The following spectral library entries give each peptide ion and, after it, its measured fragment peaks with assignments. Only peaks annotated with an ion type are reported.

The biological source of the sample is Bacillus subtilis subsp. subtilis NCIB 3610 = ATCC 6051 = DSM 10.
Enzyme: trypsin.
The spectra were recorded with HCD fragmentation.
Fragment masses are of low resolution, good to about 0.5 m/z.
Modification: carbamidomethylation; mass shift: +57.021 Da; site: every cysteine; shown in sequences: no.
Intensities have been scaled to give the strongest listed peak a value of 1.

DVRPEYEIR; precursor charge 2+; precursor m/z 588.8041
  215.18, 0.03 <b2>
  271.06, 0.03 <y2-NH3>
  288.23, 0.33 <y2>
  371.15, 0.06 <b3>
  531.78, 1.00 <y8^2+>
  597.23, 0.03 <b5>
  760.31, 0.02 <b6>
  806.26, 0.09 <y6>
  861.24, 0.03 <a7>
  889.29, 0.08 <b7>
Reliability: high

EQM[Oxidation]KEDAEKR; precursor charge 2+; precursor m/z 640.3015
  239.96, 0.06 <b2-H2O>
  303.25, 0.18 <y2>
  387.23, 0.07 <b3-H2O>
  503.21, 0.13 <y4>
  511.70, 0.11 <y8^2+>
  575.93, 0.08 <y9^2+>
  618.34, 0.05 <y5>
  631.23, 1.00 <precursor-H2O^2+>
  747.27, 0.10 <y6>
  875.29, 0.06 <y7>
Reliability: high

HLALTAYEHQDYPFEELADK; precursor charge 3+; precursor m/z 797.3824
  223.17, 0.92 <a2>
  244.16, 0.13 <y2-H2O>
  251.12, 1.00 <b2>
  262.18, 0.38 <y2>
  304.18, 0.23 <b3-H2O or b6^2+>
  322.16, 0.20 <b3>
  333.09, 0.14 <y3>
  446.09, 0.15 <y4>
  607.27, 0.16 <b6>
  640.49, 0.20 <b11^2+>
  948.42, 0.21 <y8>
  949.35, 0.14 <y8 13C>
  1111.39, 0.14 <y9>
Reliability: high